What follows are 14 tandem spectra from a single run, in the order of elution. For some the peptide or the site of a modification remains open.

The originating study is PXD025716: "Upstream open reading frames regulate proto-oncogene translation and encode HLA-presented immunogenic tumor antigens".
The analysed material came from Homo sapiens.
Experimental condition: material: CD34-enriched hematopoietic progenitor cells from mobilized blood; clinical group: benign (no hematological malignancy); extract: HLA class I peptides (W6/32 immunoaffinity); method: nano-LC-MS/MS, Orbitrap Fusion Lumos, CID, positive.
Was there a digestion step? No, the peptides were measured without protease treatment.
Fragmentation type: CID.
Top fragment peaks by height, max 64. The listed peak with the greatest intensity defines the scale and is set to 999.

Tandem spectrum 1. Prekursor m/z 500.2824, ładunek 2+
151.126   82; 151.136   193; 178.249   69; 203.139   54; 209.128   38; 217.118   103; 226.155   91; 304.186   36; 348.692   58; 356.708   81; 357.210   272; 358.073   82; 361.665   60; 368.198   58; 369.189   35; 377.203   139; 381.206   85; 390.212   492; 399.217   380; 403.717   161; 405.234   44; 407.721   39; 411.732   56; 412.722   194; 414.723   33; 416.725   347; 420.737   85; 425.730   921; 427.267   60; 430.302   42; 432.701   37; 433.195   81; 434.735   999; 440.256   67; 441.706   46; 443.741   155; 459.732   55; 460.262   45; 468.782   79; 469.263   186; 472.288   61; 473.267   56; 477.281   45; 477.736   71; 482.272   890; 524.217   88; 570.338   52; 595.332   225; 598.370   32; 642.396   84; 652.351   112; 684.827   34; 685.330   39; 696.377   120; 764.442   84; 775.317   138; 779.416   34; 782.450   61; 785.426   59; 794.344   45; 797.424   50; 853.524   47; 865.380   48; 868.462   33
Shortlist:
* ITRSHTTAL (99%)
Identified fragments:
434.735: b8++
425.730: b8-H2O++
390.212: b7-H2O++
399.217: b7++
595.332: b5
443.741: y8++
696.377: b6
440.256: b4-H2O
785.426: y7
348.692: b6++
203.139: y2
797.424: b7
405.234: y4
304.186: y3
779.416: b7-H2O
868.462: b8

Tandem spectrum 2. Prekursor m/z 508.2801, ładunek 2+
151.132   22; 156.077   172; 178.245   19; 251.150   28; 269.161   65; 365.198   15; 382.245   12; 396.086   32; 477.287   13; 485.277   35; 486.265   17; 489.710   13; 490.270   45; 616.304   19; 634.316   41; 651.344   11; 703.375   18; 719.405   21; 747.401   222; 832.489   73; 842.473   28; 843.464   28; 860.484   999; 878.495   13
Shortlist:
* RTSTSTLLH (90%)
Identified fragments:
860.484: b8
747.401: b7
156.077: y1
832.489: a8
269.161: y2
634.316: b6
842.473: b8-H2O
843.464: b8-NH3
251.150: y2-H2O
719.405: a7
616.304: b6-H2O
365.198: b7-H2O++
382.245: y3

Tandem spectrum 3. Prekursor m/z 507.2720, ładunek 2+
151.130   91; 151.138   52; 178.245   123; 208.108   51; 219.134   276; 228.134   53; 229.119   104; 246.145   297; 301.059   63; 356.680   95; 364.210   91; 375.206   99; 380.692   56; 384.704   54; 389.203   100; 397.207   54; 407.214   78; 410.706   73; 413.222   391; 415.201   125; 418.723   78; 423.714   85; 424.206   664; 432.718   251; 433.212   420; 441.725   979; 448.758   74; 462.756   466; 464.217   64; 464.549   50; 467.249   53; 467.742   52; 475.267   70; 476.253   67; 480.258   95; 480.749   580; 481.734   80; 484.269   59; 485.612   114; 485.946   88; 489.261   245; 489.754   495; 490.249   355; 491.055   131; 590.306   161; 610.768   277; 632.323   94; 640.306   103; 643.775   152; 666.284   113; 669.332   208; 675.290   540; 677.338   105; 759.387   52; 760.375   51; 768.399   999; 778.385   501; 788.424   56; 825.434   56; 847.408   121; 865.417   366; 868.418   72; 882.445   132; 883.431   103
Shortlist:
* KPNSNQVNL (80%)
* QPRPQSTSL (10%)
The evidence is split between these peptides.
Identified fragments (top candidate):
768.399: b7
441.725: b8++
433.212: b8-NH3++
865.417: b8-NH3
246.145: y2
432.718: b8-H2O++
669.332: b6
882.445: b8
229.119: y2-NH3
640.306: internal PNSNQV
868.418: y8-NH3
384.704: b7++
228.134: y2-H2O

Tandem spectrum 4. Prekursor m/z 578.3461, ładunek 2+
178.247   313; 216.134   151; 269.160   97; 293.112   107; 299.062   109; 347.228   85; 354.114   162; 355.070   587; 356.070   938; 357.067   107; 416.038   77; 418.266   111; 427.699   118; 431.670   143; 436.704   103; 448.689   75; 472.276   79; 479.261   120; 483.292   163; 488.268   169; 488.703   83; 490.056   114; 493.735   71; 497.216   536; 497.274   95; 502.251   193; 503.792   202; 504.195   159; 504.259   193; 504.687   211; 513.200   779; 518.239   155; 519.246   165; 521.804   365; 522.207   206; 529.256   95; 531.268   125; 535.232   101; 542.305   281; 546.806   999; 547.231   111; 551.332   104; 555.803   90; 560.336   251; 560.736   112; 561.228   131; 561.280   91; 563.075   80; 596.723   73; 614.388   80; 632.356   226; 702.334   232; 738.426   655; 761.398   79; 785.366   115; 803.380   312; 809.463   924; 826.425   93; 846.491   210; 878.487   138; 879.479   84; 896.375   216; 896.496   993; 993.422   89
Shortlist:
* RVQGTPVASKL (90%)
Identified fragments:
896.496: b9
809.463: b8
738.426: b7
542.305: b5
503.792: b10-H2O++
483.292: internal PVASK
878.487: b9-H2O
418.266: y4
347.228: y3
614.388: y6

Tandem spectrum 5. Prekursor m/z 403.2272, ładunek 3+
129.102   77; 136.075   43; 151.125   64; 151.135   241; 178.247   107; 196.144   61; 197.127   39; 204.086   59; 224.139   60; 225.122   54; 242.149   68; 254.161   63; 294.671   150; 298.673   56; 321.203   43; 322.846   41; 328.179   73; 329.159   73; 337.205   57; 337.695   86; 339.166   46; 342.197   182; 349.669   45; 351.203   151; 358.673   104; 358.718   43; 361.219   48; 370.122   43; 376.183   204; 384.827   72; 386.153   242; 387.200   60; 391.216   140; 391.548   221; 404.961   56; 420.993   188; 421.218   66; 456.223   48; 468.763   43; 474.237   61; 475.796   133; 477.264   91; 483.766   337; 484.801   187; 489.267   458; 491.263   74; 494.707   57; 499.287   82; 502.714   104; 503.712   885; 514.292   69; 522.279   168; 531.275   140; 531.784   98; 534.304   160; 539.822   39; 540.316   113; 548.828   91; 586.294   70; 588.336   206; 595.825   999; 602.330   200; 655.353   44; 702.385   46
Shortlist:
* QLYSKVINDK (99%)
Identified fragments:
489.267: y4
483.766: y8++
588.336: y5
376.183: y3
602.330: b5-H2O
522.279: b9-H2O++
351.203: b6-H2O++
294.671: y5++
129.102: y1-H2O
242.149: b2
474.237: b4-H2O
224.139: b2-H2O
387.200: b3-H2O
225.122: b2-NH3
702.385: b6-NH3
136.075: imm(Y)
358.718: y6++
322.846: y8+++

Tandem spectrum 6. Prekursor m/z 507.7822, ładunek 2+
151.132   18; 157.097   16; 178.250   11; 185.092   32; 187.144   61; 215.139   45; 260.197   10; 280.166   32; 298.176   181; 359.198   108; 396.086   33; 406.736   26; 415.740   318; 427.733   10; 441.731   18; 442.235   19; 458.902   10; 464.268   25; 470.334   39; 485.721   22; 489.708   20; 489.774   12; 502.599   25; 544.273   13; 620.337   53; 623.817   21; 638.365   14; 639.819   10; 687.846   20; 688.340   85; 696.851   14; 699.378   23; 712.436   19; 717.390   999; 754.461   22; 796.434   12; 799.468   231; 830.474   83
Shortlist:
* SPLPSRTGSL (99%)
Identified fragments:
717.390: y7
415.740: y8++
298.176: b3
359.198: y7++
830.474: y8
620.337: y6
280.166: b3-H2O
185.092: b2
406.736: y8-H2O++
464.268: y9++
699.378: y7-H2O
442.235: b9++
157.097: a2
638.365: b6
796.434: b8

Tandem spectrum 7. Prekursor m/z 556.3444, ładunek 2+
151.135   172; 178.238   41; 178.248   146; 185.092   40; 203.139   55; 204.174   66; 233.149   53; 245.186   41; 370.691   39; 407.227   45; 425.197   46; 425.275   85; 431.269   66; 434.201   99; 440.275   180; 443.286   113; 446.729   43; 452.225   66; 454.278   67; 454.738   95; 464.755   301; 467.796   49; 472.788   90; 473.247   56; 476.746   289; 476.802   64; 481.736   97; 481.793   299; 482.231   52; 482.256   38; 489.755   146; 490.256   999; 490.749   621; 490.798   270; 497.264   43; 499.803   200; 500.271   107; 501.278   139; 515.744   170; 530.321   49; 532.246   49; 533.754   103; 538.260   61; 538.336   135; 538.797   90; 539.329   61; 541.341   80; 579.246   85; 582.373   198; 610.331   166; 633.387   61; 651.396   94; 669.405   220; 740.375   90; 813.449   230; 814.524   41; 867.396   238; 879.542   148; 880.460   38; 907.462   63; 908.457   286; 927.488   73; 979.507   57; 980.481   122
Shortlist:
* SPLRKSPLTL (99%)
Identified fragments:
481.793: b9-H2O++
490.798: b9++
669.405: b6
582.373: b5
440.275: b8++
879.542: b8
443.286: y4
651.396: b6-H2O
425.275: y4-H2O
454.278: b4
431.269: b8-H2O++
233.149: y2
530.321: y5
185.092: b2

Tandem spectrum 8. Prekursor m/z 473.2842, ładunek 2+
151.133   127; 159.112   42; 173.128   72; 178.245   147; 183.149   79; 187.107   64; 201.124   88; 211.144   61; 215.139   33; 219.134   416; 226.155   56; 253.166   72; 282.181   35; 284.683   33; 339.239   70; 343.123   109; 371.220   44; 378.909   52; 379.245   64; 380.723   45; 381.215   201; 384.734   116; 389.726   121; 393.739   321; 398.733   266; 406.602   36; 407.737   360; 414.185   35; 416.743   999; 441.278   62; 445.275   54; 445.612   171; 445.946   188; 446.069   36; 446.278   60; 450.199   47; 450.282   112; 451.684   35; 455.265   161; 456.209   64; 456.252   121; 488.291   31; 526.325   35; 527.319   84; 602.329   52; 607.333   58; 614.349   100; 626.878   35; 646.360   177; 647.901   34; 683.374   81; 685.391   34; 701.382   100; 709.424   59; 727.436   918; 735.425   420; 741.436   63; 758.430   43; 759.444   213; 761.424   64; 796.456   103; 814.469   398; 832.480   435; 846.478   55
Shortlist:
* PLKSTSLSL (85%)
* LPKSTSLSL (15%)
The order of two neighbouring residues is in doubt.
Identified fragments (top candidate):
727.436: b7
735.425: y7
219.134: y2
814.469: b8
407.737: b8++
398.733: b8-H2O++
796.456: b8-H2O
614.349: b6
201.124: y2-H2O
527.319: b5
183.149: a2
339.239: b3
211.144: b2
709.424: b7-H2O
607.333: y6

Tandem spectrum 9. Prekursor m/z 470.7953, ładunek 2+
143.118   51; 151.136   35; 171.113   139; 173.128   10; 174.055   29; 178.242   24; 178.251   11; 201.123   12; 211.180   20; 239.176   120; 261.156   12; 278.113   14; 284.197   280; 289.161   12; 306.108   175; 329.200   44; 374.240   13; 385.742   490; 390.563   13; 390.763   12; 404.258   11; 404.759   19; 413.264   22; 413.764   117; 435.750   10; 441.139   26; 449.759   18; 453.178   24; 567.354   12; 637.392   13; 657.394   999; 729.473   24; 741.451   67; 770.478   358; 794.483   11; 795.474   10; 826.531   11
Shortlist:
* AVLPSVLNK (99%)
Identified fragments:
657.394: y6
385.742: y7++
770.478: y7
284.197: b3
171.113: b2
143.118: a2
329.200: y6++
374.240: y3
261.156: y2
567.354: b6
794.483: b8

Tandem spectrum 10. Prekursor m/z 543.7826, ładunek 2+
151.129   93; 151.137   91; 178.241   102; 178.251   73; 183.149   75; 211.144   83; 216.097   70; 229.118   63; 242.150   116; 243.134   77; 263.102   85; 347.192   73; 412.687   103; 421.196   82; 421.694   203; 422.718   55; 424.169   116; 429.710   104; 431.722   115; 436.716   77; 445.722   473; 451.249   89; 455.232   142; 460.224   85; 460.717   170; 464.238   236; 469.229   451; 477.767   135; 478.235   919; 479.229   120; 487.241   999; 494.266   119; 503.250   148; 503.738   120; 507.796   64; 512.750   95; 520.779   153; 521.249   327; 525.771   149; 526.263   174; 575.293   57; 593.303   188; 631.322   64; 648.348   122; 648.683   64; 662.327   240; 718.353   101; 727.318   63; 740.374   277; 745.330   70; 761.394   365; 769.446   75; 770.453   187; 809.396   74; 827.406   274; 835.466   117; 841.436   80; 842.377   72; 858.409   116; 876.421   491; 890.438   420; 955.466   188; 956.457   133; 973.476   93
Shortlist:
* LPSASHFSQL (99%)
Identified fragments:
487.241: y9++
478.235: b9++
876.421: y8
469.229: b9-H2O++
740.374: b7
827.406: b8
955.466: b9
593.303: b6
956.457: y9-NH3
494.266: y4
242.150: y2-H2O
858.409: y8-H2O
429.710: y8-H2O++
718.353: y6
973.476: y9
211.144: b2
243.134: y2-NH3
183.149: a2
809.396: b8-H2O
347.192: y3
216.097: internal SQ
631.322: y5
575.293: b6-H2O

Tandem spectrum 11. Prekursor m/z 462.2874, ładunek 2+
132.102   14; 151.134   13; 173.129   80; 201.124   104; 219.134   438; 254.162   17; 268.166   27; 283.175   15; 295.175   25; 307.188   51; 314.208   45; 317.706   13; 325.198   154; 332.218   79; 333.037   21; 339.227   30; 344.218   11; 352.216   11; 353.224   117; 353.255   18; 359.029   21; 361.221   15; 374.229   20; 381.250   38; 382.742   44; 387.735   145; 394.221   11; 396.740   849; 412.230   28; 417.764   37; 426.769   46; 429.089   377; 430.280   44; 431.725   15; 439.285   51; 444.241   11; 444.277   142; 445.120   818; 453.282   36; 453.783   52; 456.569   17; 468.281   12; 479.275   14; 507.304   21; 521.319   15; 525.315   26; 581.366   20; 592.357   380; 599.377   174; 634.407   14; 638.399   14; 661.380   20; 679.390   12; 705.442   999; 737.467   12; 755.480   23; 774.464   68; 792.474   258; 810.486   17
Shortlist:
* APRPGLLSL (99%)
Identified fragments:
705.442: b7
396.740: b8++
219.134: y2
592.357: b6
792.474: b8
599.377: y6
325.198: b3
387.735: b8-H2O++
353.224: b7++
201.124: y2-H2O
332.218: y3
774.464: b8-H2O
307.188: b3-H2O
426.769: y8++
314.208: y3-H2O
381.250: internal PGLL
417.764: y8-H2O++
453.282: p-H2O++
268.166: internal PGL
755.480: y7
581.366: y6-H2O
254.162: internal PR
521.319: internal PRPGL
479.275: b5
634.407: internal PRPGLL
132.102: y1
737.467: y7-H2O
468.281: internal PGLLS
344.218: b7-H2O++

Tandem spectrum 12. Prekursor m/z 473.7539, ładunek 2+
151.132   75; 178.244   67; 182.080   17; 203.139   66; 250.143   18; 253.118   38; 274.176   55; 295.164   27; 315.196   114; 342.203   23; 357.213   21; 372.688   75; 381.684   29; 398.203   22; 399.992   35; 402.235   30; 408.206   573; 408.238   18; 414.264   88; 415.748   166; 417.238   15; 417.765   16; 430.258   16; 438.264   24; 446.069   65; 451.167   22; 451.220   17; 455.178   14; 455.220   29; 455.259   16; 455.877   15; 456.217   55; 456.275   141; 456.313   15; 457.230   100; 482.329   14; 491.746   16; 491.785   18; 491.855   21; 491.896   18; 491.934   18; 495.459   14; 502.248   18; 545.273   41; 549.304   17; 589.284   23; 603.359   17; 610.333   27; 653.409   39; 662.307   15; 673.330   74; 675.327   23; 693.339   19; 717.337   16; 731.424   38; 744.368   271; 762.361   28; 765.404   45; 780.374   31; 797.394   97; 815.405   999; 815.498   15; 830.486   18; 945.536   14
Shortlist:
* TPAQFQAAL (99%)
Identified fragments:
815.405: b8
744.368: b7
797.394: b8-H2O
673.330: b6
203.139: y2
274.176: y3
545.273: b5
402.235: y4
398.203: b4
549.304: y5

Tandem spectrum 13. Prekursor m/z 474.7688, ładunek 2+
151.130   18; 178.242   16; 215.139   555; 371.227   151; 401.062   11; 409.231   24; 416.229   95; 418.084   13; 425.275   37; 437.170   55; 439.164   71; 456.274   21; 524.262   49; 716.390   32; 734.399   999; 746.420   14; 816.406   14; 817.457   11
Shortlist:
* HPAAFPLPV (90%)
Identified fragments:
734.399: b7
215.139: y2
416.229: b8++
524.262: b5
425.275: y4
716.390: b7-H2O

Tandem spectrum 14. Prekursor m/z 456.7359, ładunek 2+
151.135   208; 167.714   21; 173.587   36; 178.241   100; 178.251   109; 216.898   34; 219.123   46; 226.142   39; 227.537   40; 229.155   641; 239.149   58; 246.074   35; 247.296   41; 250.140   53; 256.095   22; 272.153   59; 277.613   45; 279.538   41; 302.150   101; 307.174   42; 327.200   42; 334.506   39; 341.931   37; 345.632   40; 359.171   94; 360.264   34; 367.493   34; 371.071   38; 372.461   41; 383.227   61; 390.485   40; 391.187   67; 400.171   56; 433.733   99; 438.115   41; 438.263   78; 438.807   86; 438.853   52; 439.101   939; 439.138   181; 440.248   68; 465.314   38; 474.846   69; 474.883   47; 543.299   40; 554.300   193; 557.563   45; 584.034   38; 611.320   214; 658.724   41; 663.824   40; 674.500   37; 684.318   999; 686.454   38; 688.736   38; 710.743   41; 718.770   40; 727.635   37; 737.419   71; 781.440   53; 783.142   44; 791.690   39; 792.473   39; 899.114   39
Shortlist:
* GPFGPPMPL (90%)
Identified fragments:
684.318: b7
229.155: y2
611.320: y6
554.300: y5
302.150: b3
359.171: b4